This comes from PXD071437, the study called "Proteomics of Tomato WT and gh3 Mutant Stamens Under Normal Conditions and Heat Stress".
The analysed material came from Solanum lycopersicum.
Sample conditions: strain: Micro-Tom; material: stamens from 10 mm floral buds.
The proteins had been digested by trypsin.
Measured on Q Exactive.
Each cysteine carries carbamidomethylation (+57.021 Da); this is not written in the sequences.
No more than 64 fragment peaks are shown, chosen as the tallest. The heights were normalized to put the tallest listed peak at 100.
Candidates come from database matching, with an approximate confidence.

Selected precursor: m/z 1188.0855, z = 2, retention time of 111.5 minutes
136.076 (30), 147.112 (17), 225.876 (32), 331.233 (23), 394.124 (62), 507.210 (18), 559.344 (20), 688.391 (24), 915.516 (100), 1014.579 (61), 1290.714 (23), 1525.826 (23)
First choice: YDDLSEQSFYLVGGIEEVIAK
Chance of being right: 90%
Competing matches: -
PTMs: none | Precursor mass error: -0.7 ppm | Intensity explained: 87% | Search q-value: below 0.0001 | Protein: ATP synthase subunit beta (LOC101264167, A0A3Q7FAC9) | Measured neutral mass: 2374.156 Da | Order not shown by the fragments: Y1-D3, S5-F9, Y10-L11, G13-I15, E17-V18, I19-A20
Explained peaks: 136.076: Y immonium, 147.112: y1, 331.233: y3, 394.124: b3, 507.210: b4, 559.344: y5, 688.391: y6, 915.516: y9, 1014.579: y10, 1290.714: y12